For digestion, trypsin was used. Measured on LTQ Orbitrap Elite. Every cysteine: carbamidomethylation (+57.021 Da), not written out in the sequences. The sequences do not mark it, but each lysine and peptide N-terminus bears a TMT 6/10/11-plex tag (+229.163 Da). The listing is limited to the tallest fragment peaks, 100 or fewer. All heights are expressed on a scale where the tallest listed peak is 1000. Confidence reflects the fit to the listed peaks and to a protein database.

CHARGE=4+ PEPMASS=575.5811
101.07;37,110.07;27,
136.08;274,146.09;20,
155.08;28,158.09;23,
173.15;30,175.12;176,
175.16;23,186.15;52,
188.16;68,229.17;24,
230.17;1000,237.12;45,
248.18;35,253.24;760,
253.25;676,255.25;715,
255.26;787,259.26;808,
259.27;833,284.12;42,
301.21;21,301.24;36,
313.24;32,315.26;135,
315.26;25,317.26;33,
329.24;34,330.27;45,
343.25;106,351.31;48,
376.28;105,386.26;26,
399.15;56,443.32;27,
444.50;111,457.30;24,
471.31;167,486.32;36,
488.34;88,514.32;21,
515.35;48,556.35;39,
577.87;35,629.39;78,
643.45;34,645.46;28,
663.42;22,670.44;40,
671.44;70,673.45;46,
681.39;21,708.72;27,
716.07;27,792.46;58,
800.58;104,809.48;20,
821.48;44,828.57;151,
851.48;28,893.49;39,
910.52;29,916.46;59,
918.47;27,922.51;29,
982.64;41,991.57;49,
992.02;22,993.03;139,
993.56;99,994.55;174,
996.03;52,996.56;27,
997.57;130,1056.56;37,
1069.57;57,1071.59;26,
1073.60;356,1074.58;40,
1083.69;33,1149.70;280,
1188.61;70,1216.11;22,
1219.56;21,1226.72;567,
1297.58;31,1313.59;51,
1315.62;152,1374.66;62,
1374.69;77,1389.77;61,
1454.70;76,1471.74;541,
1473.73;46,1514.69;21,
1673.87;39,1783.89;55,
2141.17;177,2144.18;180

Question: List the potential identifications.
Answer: LQKPGEDYTYNKR
Match confidence: 0.99
Alternative assignments: none in contention

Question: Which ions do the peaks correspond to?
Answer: [(101.07, "immonium Q"), (136.08, "immonium Y"), (158.09, "y1-NH3"), (175.12, "y1"), (230.17, "whole tag"), (284.12, "int(PGE)"), (315.26, "a1"), (343.25, "b1"), (399.15, "int(PGED)"), (443.32, "a2"), (471.31, "b2"), (515.35, "y2-NH3"), (556.35, "b6++"), (629.39, "y3-NH3"), (792.46, "y4-NH3"), (800.58, "a3"), (809.48, "y4"), (828.57, "b3"), (893.49, "y5-NH3"), (910.52, "y5"), (982.64, "b5"), (1056.56, "y6-NH3"), (1073.60, "y6"), (1188.61, "y7"), (1226.72, "b7"), (1374.69, "y9"), (1389.77, "b8"), (1454.70, "y10-NH3"), (1471.74, "y10")]

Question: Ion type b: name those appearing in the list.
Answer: b1, b2, b3, b5, b6, b7 and b8.

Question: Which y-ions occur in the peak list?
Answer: y1, y4, y5, y6, y7, y9 and y10.